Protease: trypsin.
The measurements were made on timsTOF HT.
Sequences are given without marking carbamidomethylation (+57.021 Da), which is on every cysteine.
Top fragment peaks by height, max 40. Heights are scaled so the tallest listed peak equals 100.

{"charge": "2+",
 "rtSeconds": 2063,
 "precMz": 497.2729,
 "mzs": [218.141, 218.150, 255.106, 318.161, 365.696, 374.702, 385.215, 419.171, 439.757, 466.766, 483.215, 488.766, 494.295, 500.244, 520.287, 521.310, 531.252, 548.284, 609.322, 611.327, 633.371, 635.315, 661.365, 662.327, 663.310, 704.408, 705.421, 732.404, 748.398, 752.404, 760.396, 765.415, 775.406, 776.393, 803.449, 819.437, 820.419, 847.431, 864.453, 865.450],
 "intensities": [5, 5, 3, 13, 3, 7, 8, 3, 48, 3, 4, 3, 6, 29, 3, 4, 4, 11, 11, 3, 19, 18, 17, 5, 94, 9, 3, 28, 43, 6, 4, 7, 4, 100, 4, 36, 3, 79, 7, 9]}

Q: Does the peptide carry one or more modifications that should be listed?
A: No, none to report.

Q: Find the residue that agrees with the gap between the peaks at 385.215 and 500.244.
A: That is a gap of 115.029, so it matches aspartate (D) (residue mass 115.027).

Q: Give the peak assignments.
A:
218.150,y2
494.295,y4
609.322,y5
765.415,y6
439.757,y7++
385.215,b3
500.244,b4
663.310,b5
776.393,b6
847.431,b7
748.398,y6-NH3
374.702,y6-NH3++
483.215,b4-NH3
635.315,a5
819.437,a7
548.284,internal IRDY

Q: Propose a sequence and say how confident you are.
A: DIRDYLAK (confidence 99%)

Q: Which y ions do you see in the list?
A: y2, y4, y5, y6 and y7.

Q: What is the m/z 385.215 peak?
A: Identity of m/z 385.215: b3 - the first 3 residues (DIR), charge 1+.

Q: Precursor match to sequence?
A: theoretical_mz=497.2718; error=+2.2 ppm.

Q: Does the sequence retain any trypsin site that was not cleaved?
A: Number missed: 1, directly after R3.